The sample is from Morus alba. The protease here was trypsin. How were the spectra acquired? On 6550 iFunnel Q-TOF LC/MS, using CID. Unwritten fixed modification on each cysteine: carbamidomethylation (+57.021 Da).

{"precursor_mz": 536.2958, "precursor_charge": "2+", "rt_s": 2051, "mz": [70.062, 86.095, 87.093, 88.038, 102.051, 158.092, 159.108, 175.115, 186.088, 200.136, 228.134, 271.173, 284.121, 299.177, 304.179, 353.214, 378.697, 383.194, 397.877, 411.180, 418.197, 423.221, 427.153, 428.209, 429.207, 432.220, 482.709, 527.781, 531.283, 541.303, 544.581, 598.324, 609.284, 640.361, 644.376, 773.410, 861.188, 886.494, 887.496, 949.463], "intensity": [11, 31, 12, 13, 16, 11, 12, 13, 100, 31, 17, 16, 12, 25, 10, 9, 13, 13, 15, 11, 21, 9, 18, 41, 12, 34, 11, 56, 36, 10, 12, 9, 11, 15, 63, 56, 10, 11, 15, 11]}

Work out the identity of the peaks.
432.220	y3+ +EQR
531.283	y4+ +V
644.376	y5+ +L
773.410	y6+ +E
886.494	y7+ +I
186.088	b2+ +AN
299.177	b3+ +I
428.209	b4+ +E
541.303	b5+ +L
640.361	b6+ +V
378.697	y6-NH3++
411.180	b4-NH3+
158.092	a2+
271.173	a3+
527.781	prec-NH3++
228.134	internal-NI
86.095	immonium L/I

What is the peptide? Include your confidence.
ANIELVEQR
Conf.: near certain, 99%
Also possible: none found

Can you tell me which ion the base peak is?
mz=186.088; ion=b2+; description=the first 2 residues (AN), charge 1+

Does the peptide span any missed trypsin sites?
No missed sites.

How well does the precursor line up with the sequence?
The m/z should be 536.2933 in theory, so the error is +4.7 ppm.

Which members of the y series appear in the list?
y3, y4, y5, y6 and y7.